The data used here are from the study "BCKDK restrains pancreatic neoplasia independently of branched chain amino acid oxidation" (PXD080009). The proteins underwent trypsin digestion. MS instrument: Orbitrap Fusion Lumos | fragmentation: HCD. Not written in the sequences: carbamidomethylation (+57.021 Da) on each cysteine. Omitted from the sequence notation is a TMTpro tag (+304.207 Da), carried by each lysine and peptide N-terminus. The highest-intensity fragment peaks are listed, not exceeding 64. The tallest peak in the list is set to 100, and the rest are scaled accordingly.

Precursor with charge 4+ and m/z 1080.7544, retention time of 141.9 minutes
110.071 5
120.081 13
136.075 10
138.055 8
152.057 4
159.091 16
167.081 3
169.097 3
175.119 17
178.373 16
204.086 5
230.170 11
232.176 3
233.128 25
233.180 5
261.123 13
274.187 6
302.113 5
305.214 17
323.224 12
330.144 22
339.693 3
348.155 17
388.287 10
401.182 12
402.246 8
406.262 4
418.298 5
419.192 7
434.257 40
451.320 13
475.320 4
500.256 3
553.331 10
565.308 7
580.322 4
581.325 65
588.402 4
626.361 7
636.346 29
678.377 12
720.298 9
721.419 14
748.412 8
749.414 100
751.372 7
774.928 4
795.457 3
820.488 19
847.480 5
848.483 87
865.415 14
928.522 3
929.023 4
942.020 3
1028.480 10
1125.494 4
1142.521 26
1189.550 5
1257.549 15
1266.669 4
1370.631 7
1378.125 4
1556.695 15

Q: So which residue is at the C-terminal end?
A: The residue is arginine (R).

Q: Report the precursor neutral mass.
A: Neutral mass: 4318.988 Da; formula: (m/z − 1.00728) × 4.

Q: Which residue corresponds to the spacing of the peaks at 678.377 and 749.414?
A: The gap amounts to 71.037; the matching residue is alanine (A) at residue mass 71.037.

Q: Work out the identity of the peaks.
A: 120.081 Imm-F, 136.075 Imm-Y, 159.091 Imm-W, 169.097 int PA, 175.119 y1, 233.128 int PY-CO, 261.123 int PY, 274.187 y2, 302.113 int WD, 305.214 cleaved tag, 330.144 int PYS-H2O, 348.155 int PYS, 402.246 y3, 406.262 a1, 419.192 int PYSA, 434.257 b1, 553.331 a2, 565.308 y4, 581.325 b2, 636.346 y5, 678.377 b3, 720.298 int PYSAWD, 721.419 a4, 749.414 b4, 751.372 y6, 820.488 a5, 848.483 b5, 865.415 y7, 1028.480 y8, 1125.494 y9-NH3, 1142.521 y9, 1257.549 y10, 1266.669 b9, 1370.631 y11, 1556.695 y13

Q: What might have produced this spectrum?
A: EFPAVPYSAWDFNDNKCNGEIDNYNDAYQVR
Confidence: 90%